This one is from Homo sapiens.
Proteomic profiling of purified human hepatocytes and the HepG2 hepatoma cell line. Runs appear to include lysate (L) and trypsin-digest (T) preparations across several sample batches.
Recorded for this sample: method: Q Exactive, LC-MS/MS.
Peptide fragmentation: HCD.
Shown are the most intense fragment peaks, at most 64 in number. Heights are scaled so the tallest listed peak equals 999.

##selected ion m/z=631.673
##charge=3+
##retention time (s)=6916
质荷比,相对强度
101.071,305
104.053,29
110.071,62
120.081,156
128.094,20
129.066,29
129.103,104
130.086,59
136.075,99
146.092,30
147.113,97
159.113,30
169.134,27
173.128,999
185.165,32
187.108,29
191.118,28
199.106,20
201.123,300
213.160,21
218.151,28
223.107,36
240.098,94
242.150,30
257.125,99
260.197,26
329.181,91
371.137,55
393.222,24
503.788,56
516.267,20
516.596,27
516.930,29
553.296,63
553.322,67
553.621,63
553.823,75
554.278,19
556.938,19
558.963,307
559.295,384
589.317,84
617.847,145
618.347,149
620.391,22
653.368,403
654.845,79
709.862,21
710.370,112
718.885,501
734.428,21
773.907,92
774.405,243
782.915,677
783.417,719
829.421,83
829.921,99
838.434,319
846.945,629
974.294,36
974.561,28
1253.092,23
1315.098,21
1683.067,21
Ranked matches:
1. SLQQMAEVTREGFRLK - 99%
PTMs: none
Monoisotopic mass: 1891.9938 Da
Bond coverage: 10 of 15
From protein: Glucosidase 2 subunit beta (PRKCSH, P14314)
Species: Homo sapiens
Stretches of unproven order: S1-L2, T9-E11, G12-R14
Marked peaks:
101.071,imm Q
104.053,imm M
120.081,imm F
129.103,y1-H2O
130.086,y1-NH3
147.113,y1
173.128,a2
201.123,b2
242.150,internal LQ
257.125,internal QQ
260.197,y2
329.181,b3
503.788,y8^2+
553.322,y9^2+
553.823,y9^2+ isotope
617.847,y10^2+
618.347,y10^2+ isotope
620.391,y5
653.368,y11^2+
710.370,y12-NH3^2+
718.885,y12^2+
773.907,y13-H2O^2+
774.405,y13-NH3^2+
782.915,y13^2+
783.417,y13^2+ isotope
838.434,y14-NH3^2+
846.945,y14^2+